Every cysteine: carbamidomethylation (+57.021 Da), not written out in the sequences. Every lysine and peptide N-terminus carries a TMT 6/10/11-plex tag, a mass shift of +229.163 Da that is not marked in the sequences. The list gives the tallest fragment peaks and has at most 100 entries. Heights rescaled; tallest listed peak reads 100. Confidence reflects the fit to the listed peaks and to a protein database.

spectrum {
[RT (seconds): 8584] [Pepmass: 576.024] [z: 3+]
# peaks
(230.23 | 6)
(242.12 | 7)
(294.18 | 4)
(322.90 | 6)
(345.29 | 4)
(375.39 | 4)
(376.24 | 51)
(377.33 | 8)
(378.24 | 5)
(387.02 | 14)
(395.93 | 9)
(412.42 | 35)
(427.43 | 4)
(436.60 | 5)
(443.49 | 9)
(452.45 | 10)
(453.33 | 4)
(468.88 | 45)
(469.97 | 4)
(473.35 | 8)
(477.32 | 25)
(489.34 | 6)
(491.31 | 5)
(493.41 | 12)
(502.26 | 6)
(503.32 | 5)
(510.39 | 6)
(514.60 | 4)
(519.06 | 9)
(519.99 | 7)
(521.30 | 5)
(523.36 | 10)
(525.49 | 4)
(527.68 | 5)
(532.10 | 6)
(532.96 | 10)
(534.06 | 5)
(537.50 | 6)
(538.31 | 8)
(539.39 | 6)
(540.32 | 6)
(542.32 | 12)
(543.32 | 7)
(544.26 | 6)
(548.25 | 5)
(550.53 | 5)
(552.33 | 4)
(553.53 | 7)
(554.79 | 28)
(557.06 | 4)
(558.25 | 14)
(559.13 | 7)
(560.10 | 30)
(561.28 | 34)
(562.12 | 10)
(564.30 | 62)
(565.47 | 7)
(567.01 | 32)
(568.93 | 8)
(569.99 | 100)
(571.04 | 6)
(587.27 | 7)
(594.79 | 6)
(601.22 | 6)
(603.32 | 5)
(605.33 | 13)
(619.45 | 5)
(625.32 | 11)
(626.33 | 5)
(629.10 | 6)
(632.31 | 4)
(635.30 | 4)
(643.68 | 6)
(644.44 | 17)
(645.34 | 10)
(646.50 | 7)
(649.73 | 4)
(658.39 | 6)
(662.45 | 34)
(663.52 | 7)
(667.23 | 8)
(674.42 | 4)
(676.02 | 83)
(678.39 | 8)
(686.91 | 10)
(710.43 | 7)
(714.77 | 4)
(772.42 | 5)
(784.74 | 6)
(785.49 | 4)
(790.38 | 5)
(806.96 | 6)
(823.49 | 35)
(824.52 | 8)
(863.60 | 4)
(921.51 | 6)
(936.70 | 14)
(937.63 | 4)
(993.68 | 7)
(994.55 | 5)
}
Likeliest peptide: QLAPAILQGQTK
Posterior probability: 99%
Mods: only the fixed ones
Molecular formula: C72[13C]8H138N18[15N]2O21
Source protein: CDK5 regulatory subunit-associated protein 3 (Cdk5rap3, Q9JLH7)
Residues: 382-393
Precursor neutral mass: 1725.050 Da
Order taken from the database: Q1-A3, P4-A5
Fragment matches: y1+ (376.24), y1+ isotope (377.33), y5++ (395.93), b6++ (412.42), y6++ (452.45), b7++ (468.88), y2+ (477.32), b8++ (532.96), b3+ (542.32), b9++ (561.28), prec-H2O+++ (569.99), y3+ (605.33), b10++ (625.32), y4-H2O+ (644.44), y4+ (662.45), y4+ isotope (663.52), b11++ (676.02), b5+ (710.43), y5-H2O+ (772.42), y5+ (790.38), b6+ (823.49), b6+ isotope (824.52), b7+ (936.70), b7+ isotope (937.63)

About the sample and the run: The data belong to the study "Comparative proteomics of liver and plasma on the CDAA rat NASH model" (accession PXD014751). Source species: Rattus norvegicus. Experimental condition: strain: Han Wistar (RjHan:WI); time: 12 weeks on diet; diet: CDAA and CSAA animals mixed in one TMT plex. Proteolytic enzyme: trypsin. Tandem mass spectra were obtained on Orbitrap Fusion Lumos by means of CID fragmentation. The fragment scans are low resolution (about ±0.5 m/z).